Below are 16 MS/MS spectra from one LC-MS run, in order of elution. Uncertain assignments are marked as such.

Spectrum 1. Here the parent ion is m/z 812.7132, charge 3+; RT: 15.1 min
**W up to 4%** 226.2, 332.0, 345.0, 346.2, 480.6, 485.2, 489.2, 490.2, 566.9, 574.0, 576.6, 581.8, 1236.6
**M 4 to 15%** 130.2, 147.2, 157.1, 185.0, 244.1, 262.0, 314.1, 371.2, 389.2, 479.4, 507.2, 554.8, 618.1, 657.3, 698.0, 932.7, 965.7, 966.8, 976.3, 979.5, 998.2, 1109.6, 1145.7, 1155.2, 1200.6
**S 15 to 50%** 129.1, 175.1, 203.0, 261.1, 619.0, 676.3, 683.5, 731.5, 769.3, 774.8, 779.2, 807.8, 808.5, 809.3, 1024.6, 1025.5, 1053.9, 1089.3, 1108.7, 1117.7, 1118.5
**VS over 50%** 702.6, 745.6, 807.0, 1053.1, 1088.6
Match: TTEGPSATKPDDKEQSKEMN(+0.98)NK - fair, 80% or TTEGPSATKPDDKEQSKEMNN(+0.98)K - speculative, 20%
Protein: Microtubule-associated protein 6 (Map6, Q7TSJ2); Neutral mass: 2435.118 Da
Ions assigned (best match): y1 +K (147.2); y2 +N (261.1); y4 +MN(+0.98) (507.2); y8 (979.5); y9++ +E (554.8); y10 +K (1236.6); y10++ (619.0); y11++ +D (676.3); y16++ (932.7); y17++ +S (976.3); y18++ +P (1024.6); y18+++ (683.5); y19++ +G (1053.1); y19+++ (702.6); y20++ +E (1117.7); y21+++ +T (779.2); b2 +TT (203.0); b4 +EG (389.2); b12 (1200.6); b18++ (965.7); b20++ +MN(+0.98) (1088.6); b21++ +N (1145.7); y1-H2O (129.1); b2-H2O (185.0); b4-H2O (371.2); a2 (175.1); y20+++ or b8 (745.6); y9 or y20-H2O++ (1108.7); precursor-H2O+++ (807.0)

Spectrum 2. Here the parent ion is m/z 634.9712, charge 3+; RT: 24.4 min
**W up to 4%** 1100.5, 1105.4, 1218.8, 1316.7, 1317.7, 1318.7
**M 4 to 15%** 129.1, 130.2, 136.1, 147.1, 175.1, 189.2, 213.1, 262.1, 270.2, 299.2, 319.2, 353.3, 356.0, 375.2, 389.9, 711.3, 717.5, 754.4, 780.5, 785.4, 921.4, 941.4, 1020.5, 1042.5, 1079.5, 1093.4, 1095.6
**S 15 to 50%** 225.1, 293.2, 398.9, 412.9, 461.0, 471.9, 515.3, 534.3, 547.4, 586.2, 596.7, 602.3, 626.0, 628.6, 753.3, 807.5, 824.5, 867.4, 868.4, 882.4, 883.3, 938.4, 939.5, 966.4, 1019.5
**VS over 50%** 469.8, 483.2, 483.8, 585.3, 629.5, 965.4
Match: KSHSSPSLNPDAS(+79.97)PVTAK - fair, 75%
Neutral mass: 1901.892 Da
Ions assigned: y1 +K (147.1); y3 +TA (319.2); y5 +PV (515.3); y7 +AS(+79.97) (753.3); y8 +D (868.4); y9 +P (965.4); y9++ (483.2); y10 +N (1079.5); y11++ +L (596.7); b3 +KSH (353.3); b7 (711.3); b7++ (356.0); b8 +L (824.5); b8++ (412.9); b9 +N (938.4); b9++ (469.8); y1-H2O (129.1); b8-NH3 (807.5); y7 isotope (754.4); b9 isotope (939.5); y9 isotope (966.4)

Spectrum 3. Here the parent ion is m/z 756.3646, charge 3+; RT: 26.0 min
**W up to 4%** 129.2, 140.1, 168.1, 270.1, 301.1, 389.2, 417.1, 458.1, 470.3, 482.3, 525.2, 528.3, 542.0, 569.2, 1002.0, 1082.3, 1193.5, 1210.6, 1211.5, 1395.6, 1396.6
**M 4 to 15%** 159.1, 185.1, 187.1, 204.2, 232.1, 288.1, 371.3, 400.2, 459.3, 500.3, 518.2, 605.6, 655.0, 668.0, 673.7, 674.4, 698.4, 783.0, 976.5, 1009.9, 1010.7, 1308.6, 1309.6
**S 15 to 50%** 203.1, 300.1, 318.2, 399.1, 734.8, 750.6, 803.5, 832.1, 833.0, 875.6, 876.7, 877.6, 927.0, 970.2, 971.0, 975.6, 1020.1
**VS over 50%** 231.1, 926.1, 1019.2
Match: TESVTSGPLSPEGS(+79.97)PSKSPSKK - tentative, 40% or TESVTSGPLSPEGSPSKS(+79.97)PSKK - speculative, 30% or TESVTSGPLSPEGSPS(+79.97)KSPSKK - speculative, 25%
Protein: Beta-adducin (Add2, Q9QYB8); Neutral mass: 2266.072 Da
Ions assigned (best match): y4 (459.3); y10++ (542.0); y11 +E (1211.5); y12 +P (1308.6); y12++ (655.0); y13 +S (1395.6); y13++ (698.4); y15++ +PL (803.5); y16++ +G (832.1); y17++ +S (875.6); y18++ +T (926.1); y19++ +V (975.6); y20++ +S (1019.2); b2 +TE (231.1); b3 +S (318.2); b4 +V (417.1); b5 +T (518.2); y5-H2O (528.3); y12-H3PO4 (1210.6); y16-H3PO4++ (783.0); y20-H3PO4++ (970.2); y20-H2O++ (1009.9); b3-H2O (300.1); b4-H2O (399.1); b5-H2O (500.3); a2 (203.1); a4 (389.2); precursor-H2O+++ (750.6); b4-H2O isotope (400.2); y12 isotope (1309.6); y13 isotope (1396.6)

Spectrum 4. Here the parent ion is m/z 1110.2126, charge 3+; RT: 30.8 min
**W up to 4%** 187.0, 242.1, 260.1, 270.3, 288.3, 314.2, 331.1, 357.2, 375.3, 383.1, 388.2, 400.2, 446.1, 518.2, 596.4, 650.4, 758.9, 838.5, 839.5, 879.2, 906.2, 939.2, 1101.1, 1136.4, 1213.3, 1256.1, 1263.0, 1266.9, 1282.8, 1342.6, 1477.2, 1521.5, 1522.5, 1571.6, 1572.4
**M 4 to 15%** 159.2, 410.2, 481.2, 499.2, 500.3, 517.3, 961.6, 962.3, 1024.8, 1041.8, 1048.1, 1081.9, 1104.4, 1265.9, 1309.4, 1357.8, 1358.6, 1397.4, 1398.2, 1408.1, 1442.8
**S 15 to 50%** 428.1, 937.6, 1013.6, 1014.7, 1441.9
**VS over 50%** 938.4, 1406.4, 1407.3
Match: SVTSAAPPSPATTHQHSLEEPSNGIRESAPSGK selected as M+1 - good, 90%
Molecular formula: C139H223N43O52; Intensity explained: 46%; Protein: A-kinase anchor protein 5 (Akap5, D3YVF0); Neutral mass: 3327.616 Da (M+1 peak)
Ions assigned: y4 (388.2); y13++ (650.4); y24++ (1265.9); y25++ +S (1309.4); y26++ +P (1357.8); y27++ +P (1406.4); y28++ +A (1441.9); y28+++ (961.6); y29++ +A (1477.2); y31++ +TS (1571.6); y31+++ (1048.1); b4 (375.3); b5 +A (446.1); b6 +A (517.3); b30+++ (1013.6); y27-H2O++ (1397.4); b4-H2O (357.2); b5-H2O (428.1); b6-H2O (499.2); a2 (159.2); a3 (260.1); b6-H2O isotope (500.3); b6 isotope (518.2)

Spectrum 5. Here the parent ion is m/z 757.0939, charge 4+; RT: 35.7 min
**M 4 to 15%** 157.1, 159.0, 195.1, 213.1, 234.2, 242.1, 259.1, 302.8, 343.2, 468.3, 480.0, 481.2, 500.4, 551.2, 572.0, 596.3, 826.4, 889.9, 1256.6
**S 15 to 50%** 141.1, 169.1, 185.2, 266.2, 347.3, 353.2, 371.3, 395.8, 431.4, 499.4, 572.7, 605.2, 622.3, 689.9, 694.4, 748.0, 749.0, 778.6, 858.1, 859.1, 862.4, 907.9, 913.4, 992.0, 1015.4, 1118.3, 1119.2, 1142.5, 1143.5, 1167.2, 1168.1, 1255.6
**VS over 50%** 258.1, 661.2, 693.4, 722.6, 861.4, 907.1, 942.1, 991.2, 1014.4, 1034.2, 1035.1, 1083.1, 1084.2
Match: GHAPSTAAPAPSPAPMSS(+79.97)SVQSDEERQPR - tentative, 50% or GHAPSTAAPAPSPAPMSSS(+79.97)VQSDEERQPR - speculative, 30% or GHAPSTAAPAPSPAPMS(+79.97)SSVQSDEERQPR - speculative, 10% or GHAPSTAAPAPSPAPMSSSVQS(+79.97)DEERQPR - speculative, 5%
Protein: Transmembrane protein 163 (Tmem163, Q8C996); Neutral mass: 3024.346 Da
Ions assigned (best match): y5++ (343.2); y15++ (907.1); y15+++ (605.2); y17++ +PA (991.2); y17+++ (661.2); y19++ +PS (1083.1); y19+++ (722.6); y21++ +PA (1167.2); y21+++ (778.6); b2 +GH (195.1); b3 +A (266.2); b6 +PST (551.2); b7 +A (622.3); b8 +A (693.4); b8++ (347.3); b9++ +P (395.8); b10 +A (861.4); b10++ (431.4); b11++ +P (480.0); b13 +SP (1142.5); b13++ (572.0); y1-H2O (157.1); y14+++ or y9++ (572.7); y15-H3PO4++ or y14++ (858.1); y19-H3PO4++ or y18++ (1034.2); y21-H3PO4++ or y20++ (1118.3); b8 isotope (694.4); b10 isotope (862.4); b13 isotope (1143.5)

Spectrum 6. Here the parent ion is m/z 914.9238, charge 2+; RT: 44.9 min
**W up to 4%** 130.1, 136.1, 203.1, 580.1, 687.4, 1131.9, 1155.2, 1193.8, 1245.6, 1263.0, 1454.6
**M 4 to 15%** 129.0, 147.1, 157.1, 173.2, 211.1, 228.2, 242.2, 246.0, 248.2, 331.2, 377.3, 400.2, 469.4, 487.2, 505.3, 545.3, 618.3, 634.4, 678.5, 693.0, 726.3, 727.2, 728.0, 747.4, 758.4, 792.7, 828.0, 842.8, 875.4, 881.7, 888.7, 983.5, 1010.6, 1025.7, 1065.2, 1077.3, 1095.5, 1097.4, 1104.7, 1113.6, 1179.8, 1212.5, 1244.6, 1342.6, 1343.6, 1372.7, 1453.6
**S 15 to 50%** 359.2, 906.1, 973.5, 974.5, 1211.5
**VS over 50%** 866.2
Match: SSAIQMGT(+79.97)PELEKETK - firm, 98%
Molecular formula: C73H126N19O31PS; Error: +0.3 ppm; Intensity explained: 72%; Protein: A-kinase anchor protein 5 (Akap5, D3YVF0); Neutral mass: 1827.833 Da
Ions assigned: y2 +TK (248.2); y3 +E (377.3); y4 +K (505.3); y5 +E (634.4); y6 +L (747.4); y8 +PE (973.5); y10 +GT(+79.97) (1211.5); y11 +M (1342.6); y14++ +AIQ (828.0); b3 +SSA (246.0); b4 +I (359.2); b5 +Q (487.2); b6 +M (618.3); y1-H2O (129.0); y10-H3PO4 (1113.6); y11-H3PO4 (1244.6); y12-H3PO4 (1372.7); y12-NH3 (1453.6); b2-H2O (157.1); b3-H2O (228.2); b5-H2O (469.4); b8-H3PO4 (758.4); b11-H3PO4 (1097.4); a4 (331.2); y13++ or b15-H3PO4++ (792.7); precursor-H3PO4++ (866.2); precursor-H2O++ (906.1); y8 isotope (974.5); y10 isotope (1212.5); y11-H3PO4 isotope (1245.6); y11 isotope (1343.6); y12-NH3 isotope (1454.6)

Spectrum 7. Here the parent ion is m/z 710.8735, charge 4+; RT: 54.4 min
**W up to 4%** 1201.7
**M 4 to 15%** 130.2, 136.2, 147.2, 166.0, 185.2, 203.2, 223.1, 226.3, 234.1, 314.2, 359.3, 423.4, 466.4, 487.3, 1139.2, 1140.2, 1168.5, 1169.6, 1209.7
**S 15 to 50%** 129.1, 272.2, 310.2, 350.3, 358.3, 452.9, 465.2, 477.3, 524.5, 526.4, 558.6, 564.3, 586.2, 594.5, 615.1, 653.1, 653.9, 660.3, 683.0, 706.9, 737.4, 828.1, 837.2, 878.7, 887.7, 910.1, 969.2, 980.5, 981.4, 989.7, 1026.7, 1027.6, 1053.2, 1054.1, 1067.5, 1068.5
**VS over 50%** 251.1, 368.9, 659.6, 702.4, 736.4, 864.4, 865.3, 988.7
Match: LHVDVPKDVTRPTITTSDEPDTLYK - firm, 99%
Molecular formula: C125H202N32O43; Error: +1.6 ppm; Intensity explained: 65%; Protein: Small ribosomal subunit protein uS10m (Mrps10, Q80ZK0); Neutral mass: 2839.465 Da; Peptide ends: one end was not made by the enzyme
Ions assigned: y1 +K (147.2); y2 +Y (310.2); y3 +L (423.4); y6 +PDT (736.4); y6++ (368.9); y8 +DE (980.5); y9 +S (1067.5); y10 +T (1168.5); y17++ (969.2); y18++ +D (1026.7); y20++ +PK (1139.2); y23+++ +VDV (864.4); y24+++ +H (910.1); b2 +LH (251.1); b3 +V (350.3); b4 +D (465.2); b5 +V (564.3); b8++ +PKD (452.9); b15++ (837.2); b15+++ (558.6); b16++ +T (887.7); b18++ +SD (988.7); b18+++ (659.6); b19++ +E (1053.2); b19+++ (702.4); b22++ +PDT (1209.7); y1-H2O (129.1); b15-H2O++ (828.1); b16-H2O++ (878.7); a2 (223.1); immonium Y (136.2); y6 isotope (737.4); y8 isotope (981.4); y9 isotope (1068.5); y10 isotope (1169.6)

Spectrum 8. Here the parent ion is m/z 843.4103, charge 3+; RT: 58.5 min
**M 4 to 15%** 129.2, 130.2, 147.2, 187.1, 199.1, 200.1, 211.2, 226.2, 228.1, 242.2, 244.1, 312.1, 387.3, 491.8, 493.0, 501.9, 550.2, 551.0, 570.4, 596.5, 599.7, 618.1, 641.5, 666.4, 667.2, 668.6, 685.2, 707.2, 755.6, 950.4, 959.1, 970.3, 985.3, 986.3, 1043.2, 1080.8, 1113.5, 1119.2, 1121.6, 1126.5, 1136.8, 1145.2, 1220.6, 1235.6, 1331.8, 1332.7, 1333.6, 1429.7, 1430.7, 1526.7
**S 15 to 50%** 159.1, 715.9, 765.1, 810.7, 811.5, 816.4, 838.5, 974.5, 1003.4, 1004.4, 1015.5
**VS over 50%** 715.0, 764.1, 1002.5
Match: RQVDEGMWPPPNNLLNQS(+79.97)PKK - fair, 80%
Neutral mass: 2527.209 Da
Ions assigned: y1 +K (147.2); y9 (1121.6); y10 +N (1235.6); y11 +P (1332.7); y12 +P (1429.7); y13 +P (1526.7); y13++ (764.1); y17++ (1015.5); b6 (685.2); b7 +M (816.4); b8 +W (1002.5); b8++ (501.9); b9++ +P (550.2); y1-NH3 (130.2); y12-H3PO4 (1331.8); y12-H3PO4++ (666.4); y19-H2O++ (1113.5); a8 (974.5); a1 or y1-H2O (129.2); y13-H3PO4++ or y12++ (715.0); precursor-H3PO4+++ (810.7); immonium W (159.1); b8 isotope (1003.4); y11 isotope (1333.6); y12 isotope (1430.7)

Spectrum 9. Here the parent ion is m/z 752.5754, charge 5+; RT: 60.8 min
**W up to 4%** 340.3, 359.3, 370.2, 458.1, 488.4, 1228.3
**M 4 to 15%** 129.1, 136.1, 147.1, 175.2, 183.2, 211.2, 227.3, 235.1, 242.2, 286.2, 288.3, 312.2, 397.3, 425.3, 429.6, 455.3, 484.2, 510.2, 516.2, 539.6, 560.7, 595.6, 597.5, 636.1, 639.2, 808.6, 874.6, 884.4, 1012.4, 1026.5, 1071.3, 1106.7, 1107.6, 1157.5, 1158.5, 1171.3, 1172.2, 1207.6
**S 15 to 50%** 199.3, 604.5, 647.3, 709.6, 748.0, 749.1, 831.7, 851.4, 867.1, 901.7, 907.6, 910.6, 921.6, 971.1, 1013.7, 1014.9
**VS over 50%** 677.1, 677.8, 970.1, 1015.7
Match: ERPKTPPSNLSPIEDASPTEELRQAAEMEELHR selected as M+1 - good, 90%
Molecular formula: C158H257N47O57S; Intensity explained: 39%; Protein: Protein piccolo (Pclo, Q9QYX7); Neutral mass: 3757.841 Da (M+1 peak)
Ions assigned: y1 +R (175.2); y2 +H (312.2); y3 +L (425.3); y15++ (921.6); y16++ +P (970.1); y16+++ (647.3); y17++ +S (1013.7); y19++ +DA (1106.7); y20++ +E (1171.3); y22+++ +PI (851.4); b2 +ER (286.2); b10++ (560.7); b11 +S (1207.6); b11++ (604.5); b15++ (831.7); b16++ +A (867.1); b17++ +S (910.6); b17-H2O++ (901.7); b13++ or b6 (709.6); precursor-H2O^5 (749.1)

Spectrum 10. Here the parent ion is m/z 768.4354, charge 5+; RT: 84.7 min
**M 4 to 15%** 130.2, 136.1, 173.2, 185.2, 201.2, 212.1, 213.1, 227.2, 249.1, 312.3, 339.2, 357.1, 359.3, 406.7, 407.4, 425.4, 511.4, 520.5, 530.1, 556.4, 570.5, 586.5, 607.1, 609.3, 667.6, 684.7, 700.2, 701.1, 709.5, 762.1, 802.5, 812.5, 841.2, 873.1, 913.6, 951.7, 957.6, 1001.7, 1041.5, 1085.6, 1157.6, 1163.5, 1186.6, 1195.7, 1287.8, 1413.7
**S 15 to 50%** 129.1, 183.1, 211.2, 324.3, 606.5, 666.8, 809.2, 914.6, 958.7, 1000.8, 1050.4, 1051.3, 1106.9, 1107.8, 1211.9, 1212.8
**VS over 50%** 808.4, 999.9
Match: GAKPPSVEDGFQTVPLITPLEVNHLQLAAPEKVIVK selected as M+3 - good, 90%
Molecular formula: C176H288N44O51; Intensity explained: 37%; Protein: Neuronal vesicle trafficking-associated protein 2 (Nsg2, P47759); Neutral mass: 3837.141 Da (M+3 peak)
Ions assigned: y3 +IVK (359.3); y5 +KV (586.5); y7 +PE (812.5); y7++ (406.7); y18++ (999.9); y18+++ (666.8); y19++ +T (1050.4); y20++ +I (1106.9); y21++ +L (1163.5); y22++ +P (1211.9); y22+++ (808.4); b11 (1085.6); b14 +QTV (1413.7); b23-H2O++ (1186.6); a7 (609.3)

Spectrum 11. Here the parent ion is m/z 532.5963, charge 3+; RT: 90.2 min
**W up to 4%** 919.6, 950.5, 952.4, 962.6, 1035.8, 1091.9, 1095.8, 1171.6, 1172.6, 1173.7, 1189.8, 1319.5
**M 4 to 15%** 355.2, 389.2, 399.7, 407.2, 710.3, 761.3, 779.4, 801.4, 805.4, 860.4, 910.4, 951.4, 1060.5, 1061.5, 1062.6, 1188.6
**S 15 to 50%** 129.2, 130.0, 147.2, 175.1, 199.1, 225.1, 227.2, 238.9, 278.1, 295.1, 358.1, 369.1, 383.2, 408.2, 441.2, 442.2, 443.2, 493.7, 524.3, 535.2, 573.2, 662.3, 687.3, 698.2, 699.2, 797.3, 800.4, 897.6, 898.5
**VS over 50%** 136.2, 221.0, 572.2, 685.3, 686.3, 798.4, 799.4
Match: SSTMQYVILMYMK selected as M+1 - firm, 99%
Molecular formula: C71H115N15O20S3; Intensity explained: 56%; Protein: Rho guanine nucleotide exchange factor 12 (Arhgef12, Q8R4H2); Neutral mass: 1594.767 Da (M+1 peak)
Ions assigned: y1 +K (147.2); y2 +M (278.1); y3 +Y (441.2); y3++ (221.0); y4 +M (572.2); y5 +L (685.3); y6 +I (798.4); y6++ (399.7); y7 +V (897.6); y8 +Y (1060.5); y9 +Q (1188.6); y10 +M (1319.5); b2 +SS (175.1); b4 +TM (407.2); b5 +Q (535.2); b6 +Y (698.2); b7 +V (797.3); b8 +I (910.4); y1-H2O (129.2); immonium Y (136.2); y3 isotope (442.2); y4 isotope (573.2); b6 isotope (699.2); y9 isotope (1189.8)

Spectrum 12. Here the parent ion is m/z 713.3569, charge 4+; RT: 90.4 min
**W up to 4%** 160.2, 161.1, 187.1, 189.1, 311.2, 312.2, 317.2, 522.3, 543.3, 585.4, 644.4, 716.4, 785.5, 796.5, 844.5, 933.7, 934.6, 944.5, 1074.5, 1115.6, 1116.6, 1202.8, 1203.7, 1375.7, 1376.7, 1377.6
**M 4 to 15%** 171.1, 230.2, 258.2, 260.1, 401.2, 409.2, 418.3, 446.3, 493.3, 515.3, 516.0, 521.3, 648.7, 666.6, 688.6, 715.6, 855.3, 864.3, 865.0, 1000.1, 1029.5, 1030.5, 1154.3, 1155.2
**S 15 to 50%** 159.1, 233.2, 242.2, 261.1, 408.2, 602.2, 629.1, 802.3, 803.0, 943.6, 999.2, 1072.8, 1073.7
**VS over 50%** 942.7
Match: STAWPYFLPMLNRQDPFTVHMAAR selected as M+1 - firm, 99%
Molecular formula: C131H193N35O33S2; Intensity explained: 50%; Protein: V-type proton ATPase subunit H (Atp6v1h, Q8BVE3); Neutral mass: 2849.398 Da (M+1 peak)
Ions assigned: y3 +AAR (317.2); y5 +HM (585.4); y7 +TV (785.5); y9 +PF (1029.5); y16++ (942.7); y16+++ (629.1); y17++ +L (999.2); y18++ +F (1072.8); y19++ +Y (1154.3); y20++ +P (1202.8); y20+++ (802.3); y21+++ +W (864.3); b2 +ST (189.1); b3 +A (260.1); b4 +W (446.3); b5 +P (543.3); b2-H2O (171.1); b3-H2O (242.2); b14-H2O++ (844.5); a4 or b7-H2O++ (418.3); immonium W (159.1); y9 isotope (1030.5)

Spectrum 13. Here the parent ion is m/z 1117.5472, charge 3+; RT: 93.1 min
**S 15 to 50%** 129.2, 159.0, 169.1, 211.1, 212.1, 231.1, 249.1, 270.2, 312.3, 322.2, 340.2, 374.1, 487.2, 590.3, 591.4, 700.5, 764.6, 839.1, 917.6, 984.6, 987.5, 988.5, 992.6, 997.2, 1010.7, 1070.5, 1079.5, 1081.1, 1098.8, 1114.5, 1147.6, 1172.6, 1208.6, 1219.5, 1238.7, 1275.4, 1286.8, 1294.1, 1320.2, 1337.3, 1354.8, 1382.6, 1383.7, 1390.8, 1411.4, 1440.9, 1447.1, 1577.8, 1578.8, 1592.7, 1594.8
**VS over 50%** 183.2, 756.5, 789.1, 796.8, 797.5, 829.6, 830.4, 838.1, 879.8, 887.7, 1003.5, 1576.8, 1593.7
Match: SSSGMPIRIENPNQFVPLYTDPQEVLDM(+15.99)R selected as M+1 - good, 90%
Molecular formula: C145H229N39O48S2; Intensity explained: 24%; Protein: Beta-adducin (Add2, Q9QYB8); Neutral mass: 3349.620 Da (M+1 peak)
Ions assigned: y2 +M(+15.99)R (322.2); y8 (1003.5); y10 +TD (1219.5); y11 +Y (1382.6); y13 +PL (1592.7); b11 (1172.6); b13 +PN (1383.7); b14++ +Q (756.5); b15++ +F (830.4); b16++ +V (879.8); b18++ +PL (984.6); b23++ (1286.8)

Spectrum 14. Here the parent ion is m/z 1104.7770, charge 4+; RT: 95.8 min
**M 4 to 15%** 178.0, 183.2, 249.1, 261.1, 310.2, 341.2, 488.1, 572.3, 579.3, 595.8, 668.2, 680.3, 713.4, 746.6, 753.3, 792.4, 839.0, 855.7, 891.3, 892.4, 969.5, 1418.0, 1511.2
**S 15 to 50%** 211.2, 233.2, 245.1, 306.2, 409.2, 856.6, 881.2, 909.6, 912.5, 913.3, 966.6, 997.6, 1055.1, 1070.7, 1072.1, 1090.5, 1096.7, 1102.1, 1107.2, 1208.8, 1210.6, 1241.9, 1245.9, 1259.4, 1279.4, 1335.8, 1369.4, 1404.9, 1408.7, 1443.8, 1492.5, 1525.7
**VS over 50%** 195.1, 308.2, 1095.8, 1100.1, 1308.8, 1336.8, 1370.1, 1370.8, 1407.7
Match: GHITGLTGVMEFREDSSNPYVQFEILGTTYSETFGKDMR selected as M+3 - fair, 70% or GHITGLTGVMEFREDSSN(+0.98)PYVQFEILGTTYSETFGKDMR selected as M+2 - speculative, 15% or GHITGLTGVMEFREDSSNPYVQ(+0.98)FEILGTTYSETFGKDMR selected as M+2 - speculative, 5%
Protein: Glutamate receptor ionotropic, delta-1 (Grid1, Q61627); Neutral mass: 4415.079 Da (M+3 peak)
Ions assigned (best match): y2 +MR (306.2); y3++ +D (211.2); y6 +FGK (753.3); y9 +SET (1070.7); y13 (1492.5); y21++ (1241.9); y33+++ (1279.4); y35+++ +GL (1335.8); y36+++ +T (1369.4); b2 +GH (195.1); b3 +I (308.2); b4 +T (409.2); b6 +GL (579.3); b7 +T (680.3); b17++ (909.6); b18++ +N (966.6); b22++ (1210.6); b25++ +FEI (1404.9); b37+++ (1370.1)

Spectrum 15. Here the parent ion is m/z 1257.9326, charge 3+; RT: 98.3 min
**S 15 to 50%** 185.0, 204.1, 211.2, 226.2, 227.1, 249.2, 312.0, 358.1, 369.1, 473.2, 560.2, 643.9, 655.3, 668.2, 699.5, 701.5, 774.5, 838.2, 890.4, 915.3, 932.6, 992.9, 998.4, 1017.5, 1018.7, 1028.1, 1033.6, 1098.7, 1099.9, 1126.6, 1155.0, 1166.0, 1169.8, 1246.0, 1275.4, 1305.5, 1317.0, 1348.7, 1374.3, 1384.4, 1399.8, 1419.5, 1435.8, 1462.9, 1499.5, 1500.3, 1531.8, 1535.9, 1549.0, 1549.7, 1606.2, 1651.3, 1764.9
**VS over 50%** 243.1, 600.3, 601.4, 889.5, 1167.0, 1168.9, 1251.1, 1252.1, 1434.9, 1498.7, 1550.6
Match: NQDDSLTETDTLEITDQ(+0.98)DMFGDVSTSLVVPEKVK selected as M+1 - good, 85% or NQDDSLTETDTLEITDQDMFGDVSTSLVVPEKVK selected as M+2 - speculative, 5%
Molecular formula: C159H256N38O65S; Intensity explained: 30%; Protein: Phosphofurin acidic cluster sorting protein 1 (Pacs1, Q8K212); Neutral mass: 3770.776 Da (M+1 peak)
Ions assigned (best match): y5 (600.3); y6 +V (699.5); y12++ (643.9); y20++ (1098.7); y21++ +I (1155.0); y25++ (1384.4); y26++ +T (1434.9); y28++ +TE (1549.7); y28+++ (1033.6); y29++ +L (1606.2); y32++ +DDS (1764.9); b2 +NQ (243.1); b3 +D (358.1); b4 +D (473.2); b5 +S (560.2); b7 +LT (774.5); b18++ (1018.7)

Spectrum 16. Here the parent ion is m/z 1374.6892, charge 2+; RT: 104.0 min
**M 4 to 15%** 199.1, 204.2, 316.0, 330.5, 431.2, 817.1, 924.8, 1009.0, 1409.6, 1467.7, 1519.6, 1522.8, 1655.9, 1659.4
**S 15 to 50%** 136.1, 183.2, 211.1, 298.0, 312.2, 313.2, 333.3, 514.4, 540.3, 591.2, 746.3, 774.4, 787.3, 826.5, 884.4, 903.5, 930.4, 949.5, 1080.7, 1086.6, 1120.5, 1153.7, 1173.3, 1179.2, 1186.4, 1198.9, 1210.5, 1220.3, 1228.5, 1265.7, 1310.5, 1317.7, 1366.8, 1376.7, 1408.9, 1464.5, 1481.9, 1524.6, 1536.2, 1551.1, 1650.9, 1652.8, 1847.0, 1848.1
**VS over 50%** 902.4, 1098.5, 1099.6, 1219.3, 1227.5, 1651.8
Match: TPIPMSFQPVPGGVLPEALDTSHGTSI - good, 90%
Molecular formula: C123H194N30O39S; Error: -7.3 ppm; Intensity explained: 44%; Protein: Glutamate receptor ionotropic, delta-1 (Grid1, Q61627); Neutral mass: 2747.364 Da
Ions assigned: y5 (514.4); y9 (930.4); y12 +PEA (1227.5); y17 (1650.9); y19 +PV (1847.0); y24++ (1219.3); b2 +TP (199.1); b3 +I (312.2); b5 +PM (540.3); b7 +SF (774.4); b8 +Q (902.4); b10 +PV (1098.5); b14 (1408.9); b25++ (1265.7); y17-H2O++ (817.1); b8-H2O (884.4); a7 (746.3); b8 isotope (903.5); b10 isotope (1099.6); y12 isotope (1228.5)

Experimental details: Source species: Mus musculus. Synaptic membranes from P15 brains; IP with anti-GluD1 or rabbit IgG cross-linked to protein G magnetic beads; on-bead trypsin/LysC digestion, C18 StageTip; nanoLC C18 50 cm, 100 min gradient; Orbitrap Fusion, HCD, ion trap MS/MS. Sample conditions: strain: Swiss; material: brain synaptic membrane fraction; time: postnatal day 15; extract: immunoprecipitation, on-bead tryptic digest. For digestion, trypsin was used. Acquisition details: instrument Orbitrap Fusion Lumos, fragmentation HCD. Fragment masses are of low resolution, good to about 0.5 m/z.